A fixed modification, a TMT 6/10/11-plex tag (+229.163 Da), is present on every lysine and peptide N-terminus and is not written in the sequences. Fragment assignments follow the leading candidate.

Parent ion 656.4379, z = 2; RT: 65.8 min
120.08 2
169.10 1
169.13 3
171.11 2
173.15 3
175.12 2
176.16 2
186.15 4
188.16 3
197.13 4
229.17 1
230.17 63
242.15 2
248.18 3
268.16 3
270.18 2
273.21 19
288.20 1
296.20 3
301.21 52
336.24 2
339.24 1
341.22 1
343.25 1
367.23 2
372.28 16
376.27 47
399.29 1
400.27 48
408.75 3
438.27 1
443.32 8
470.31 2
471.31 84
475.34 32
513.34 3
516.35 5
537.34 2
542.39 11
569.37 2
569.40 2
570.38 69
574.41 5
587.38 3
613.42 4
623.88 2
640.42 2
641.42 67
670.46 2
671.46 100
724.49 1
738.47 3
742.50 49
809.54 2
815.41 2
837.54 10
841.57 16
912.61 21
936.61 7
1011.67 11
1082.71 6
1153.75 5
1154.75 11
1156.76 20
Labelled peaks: {"y(1)": 376.27, "y(2)": 475.34, "y(3)": 574.41, "y(4)": 671.46, "y(4)^2": 336.24, "y(5)": 742.50, "y(6)": 841.57, "y(7)": 912.61, "y(8)": 1011.67, "b(1)": 301.21, "b(2)": 400.27, "b(3)": 471.31, "b(4)": 570.38, "b(5)": 641.42, "b(6)": 738.47, "b(7)": 837.54, "b(8)": 936.61, "a(1)": 273.21, "a(2)": 372.28, "a(3)": 443.32, "a(4)": 542.39, "a(5)": 613.42, "a(7)": 809.54, "internal AP": 169.10, "internal PV-28": 169.13, "internal VA": 171.11, "internal PV": 197.13, "internal AVA": 242.15, "internal VAP": 268.16, "internal VAV": 270.18, "internal PVV": 296.20, "internal VAVA": 341.22, "internal VAPV": 367.23, "whole tag": 230.17}
Top candidate: AVAVAPVVK
Posterior probability: 99%
Intensity explained: 88%
Bond coverage: 8 of 8
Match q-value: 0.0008
Precursor neutral mass: 1310.861 Da
Order taken from the database: none

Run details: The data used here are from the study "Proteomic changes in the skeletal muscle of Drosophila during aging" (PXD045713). The sample was taken from Drosophila melanogaster. Sample details: run type: fraction series; strain: w1118; material: thorax (skeletal muscle), male; mixed conditions: age 1 week and 8 weeks; fraction: 3. Proteins were cut into peptides with trypsin. Setup: Orbitrap Fusion, HCD.